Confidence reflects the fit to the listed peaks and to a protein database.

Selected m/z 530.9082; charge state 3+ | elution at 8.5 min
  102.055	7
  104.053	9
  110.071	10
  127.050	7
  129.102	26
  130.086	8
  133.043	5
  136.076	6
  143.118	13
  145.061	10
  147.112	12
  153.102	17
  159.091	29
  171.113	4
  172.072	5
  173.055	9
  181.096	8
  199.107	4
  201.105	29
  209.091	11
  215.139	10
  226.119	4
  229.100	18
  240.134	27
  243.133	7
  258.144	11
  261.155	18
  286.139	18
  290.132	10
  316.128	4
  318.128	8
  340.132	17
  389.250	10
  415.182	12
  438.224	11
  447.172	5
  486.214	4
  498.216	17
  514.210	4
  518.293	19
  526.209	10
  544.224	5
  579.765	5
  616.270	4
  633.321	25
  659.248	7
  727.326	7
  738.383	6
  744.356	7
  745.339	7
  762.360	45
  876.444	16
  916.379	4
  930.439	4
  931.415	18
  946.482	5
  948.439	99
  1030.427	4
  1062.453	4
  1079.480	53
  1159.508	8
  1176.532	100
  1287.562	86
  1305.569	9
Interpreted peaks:
imm. E 102.055
imm. M 104.053
y1-H2O 129.102
y1-NH3 130.086
internal-GI-CO 143.118
a2 145.061
y1 147.112
imm. W 159.091
internal-GI 171.113
b2 173.055
internal-PM-CO 201.105
internal-IE-CO 215.139
internal-PM 229.100
internal-IE 243.133
a3 258.144
y2 261.155
b3 286.139
internal-MW-CO 290.132
internal-WE 316.128
internal-MW 318.128
y3 389.250
b4 415.182
internal-MWE 447.172
y4 518.293
internal-EPMW 544.224
y9-H2O++ 579.765
y5 633.321
internal-PMWED 659.248
y6-H2O 744.356
y6-NH3 745.339
y6 762.360
y7-NH3 931.415
y7 948.439
y8-NH3 1062.453
y8 1079.480
y9-NH3 1159.508
y9 1176.532
y10-H2O 1287.562
y10 1305.569
ID: DGIEPMWEDEKNK (prob. 99%)
Modified residues: none; Theoretical neutral mass: 1589.7032 Da; Error: -0.3 ppm; Intensity explained: 78%; Measured neutral mass: 1589.703 Da; Order not fixed by the main ion series: D1-G2

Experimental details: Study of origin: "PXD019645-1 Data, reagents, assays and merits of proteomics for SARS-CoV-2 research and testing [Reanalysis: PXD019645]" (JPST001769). Protein digestion was performed with trypsin. The instrument in this experiment was Orbitrap Fusion Lumos.